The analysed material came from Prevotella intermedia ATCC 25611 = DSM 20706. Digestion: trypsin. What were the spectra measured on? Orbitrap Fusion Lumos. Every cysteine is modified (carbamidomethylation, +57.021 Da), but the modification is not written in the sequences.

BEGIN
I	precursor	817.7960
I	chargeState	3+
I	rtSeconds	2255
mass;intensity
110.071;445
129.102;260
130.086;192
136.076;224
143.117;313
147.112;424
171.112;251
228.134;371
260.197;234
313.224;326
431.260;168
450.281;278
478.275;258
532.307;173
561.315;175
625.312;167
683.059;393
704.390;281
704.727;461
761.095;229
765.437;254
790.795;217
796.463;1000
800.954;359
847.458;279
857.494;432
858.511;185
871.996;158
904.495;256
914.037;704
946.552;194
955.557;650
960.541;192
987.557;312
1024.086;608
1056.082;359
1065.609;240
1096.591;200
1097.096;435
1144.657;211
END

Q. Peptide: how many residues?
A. Peptide length = 23 residues.

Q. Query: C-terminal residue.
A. K, that is, lysine.

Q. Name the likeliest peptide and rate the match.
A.
#1 AVGIHM[Oxidation]IIATQRPTTSIITGNIK: high

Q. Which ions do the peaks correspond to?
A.
  796.463 prec-CH4SO+++
  914.037 y17++
  955.557 y18-CH4SO++
  1024.086 y19-CH4SO++
  110.071 Imm-H
  1097.096 b21++ 13C
  857.494 y16++
  147.112 y1
  228.134 b3
  800.954 y15++
  1056.082 y19++
  143.117 a2
  987.557 y18++
  847.458 b16++
  450.281 a5
  129.102 y1-H2O
  478.275 b5
  765.437 y14++
  171.112 b2
  260.197 y2
  761.095 y21+++
  1144.657 y11
  1096.591 b21++
  946.552 y9
  130.086 y1-NH3
  960.541 b18++
  561.315 b6-CH4SO
  532.307 y5
  431.260 y4
  625.312 b6